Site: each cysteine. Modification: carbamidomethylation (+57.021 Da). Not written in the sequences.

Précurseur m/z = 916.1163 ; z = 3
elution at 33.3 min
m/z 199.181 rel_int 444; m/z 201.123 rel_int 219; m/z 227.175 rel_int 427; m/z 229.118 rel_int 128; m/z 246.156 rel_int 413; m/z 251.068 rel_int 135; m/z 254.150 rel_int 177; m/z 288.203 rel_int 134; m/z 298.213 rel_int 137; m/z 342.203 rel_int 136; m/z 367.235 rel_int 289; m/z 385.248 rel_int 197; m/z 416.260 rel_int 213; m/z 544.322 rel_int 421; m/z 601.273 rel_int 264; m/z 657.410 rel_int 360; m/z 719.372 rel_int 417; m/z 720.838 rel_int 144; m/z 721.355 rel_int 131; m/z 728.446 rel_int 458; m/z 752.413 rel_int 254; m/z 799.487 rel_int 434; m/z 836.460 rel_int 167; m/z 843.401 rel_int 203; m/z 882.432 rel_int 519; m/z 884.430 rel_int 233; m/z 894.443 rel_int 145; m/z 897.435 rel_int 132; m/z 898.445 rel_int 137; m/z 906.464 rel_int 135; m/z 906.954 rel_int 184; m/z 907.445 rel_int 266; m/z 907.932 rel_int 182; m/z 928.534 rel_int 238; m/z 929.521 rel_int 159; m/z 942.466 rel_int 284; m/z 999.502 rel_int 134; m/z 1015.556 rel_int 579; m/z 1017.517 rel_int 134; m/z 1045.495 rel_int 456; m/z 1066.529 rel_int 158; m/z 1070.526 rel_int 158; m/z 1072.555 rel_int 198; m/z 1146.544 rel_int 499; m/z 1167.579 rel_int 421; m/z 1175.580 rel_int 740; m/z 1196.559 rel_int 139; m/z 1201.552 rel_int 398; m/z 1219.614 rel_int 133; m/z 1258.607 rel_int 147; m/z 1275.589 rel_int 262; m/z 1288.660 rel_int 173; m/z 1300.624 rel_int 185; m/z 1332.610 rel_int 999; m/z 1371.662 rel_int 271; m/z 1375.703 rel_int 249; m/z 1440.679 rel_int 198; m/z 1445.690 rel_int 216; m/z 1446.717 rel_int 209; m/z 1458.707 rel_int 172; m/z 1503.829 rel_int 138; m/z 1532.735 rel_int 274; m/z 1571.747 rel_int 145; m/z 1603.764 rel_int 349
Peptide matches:
* IAAETHGYVGSDVASLCSEAALQQIR	very strong
Modifications: only the fixed ones | Formula: C116H188N34O41S | Error: -4.4 ppm | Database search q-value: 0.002 | Cleavage: one end was not made by the enzyme | Residues whose order the peaks leave open: I1-Y8, S11-D12, I25-R26
Fragment matches: {"SL internal": 201.123, "y2": 288.203, "y3": 416.260, "y4": 544.322, "b12(2+)": 601.273, "y5": 657.410, "b15-H2O(2+)": 720.838, "y6": 728.446, "y7": 799.487, "b8": 843.401, "y17-NH3(2+)": 894.443, "y8": 928.534, "b9": 942.466, "b10": 999.502, "y9": 1015.556, "b21(2+)": 1045.495, "y10": 1175.580, "b12": 1201.552, "y11": 1288.660, "b13": 1300.624, "b14": 1371.662, "y12": 1375.703, "b15-H2O": 1440.679, "y13": 1446.717, "b15": 1458.707, "b16": 1571.747}

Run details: The biological source of the sample is Pocillopora acuta. Sample details: material: whole larvae (pool of 10); time: planula larva. Proteolysis: trypsin. Spectra from Q Exactive HF, fragmentation method HCD.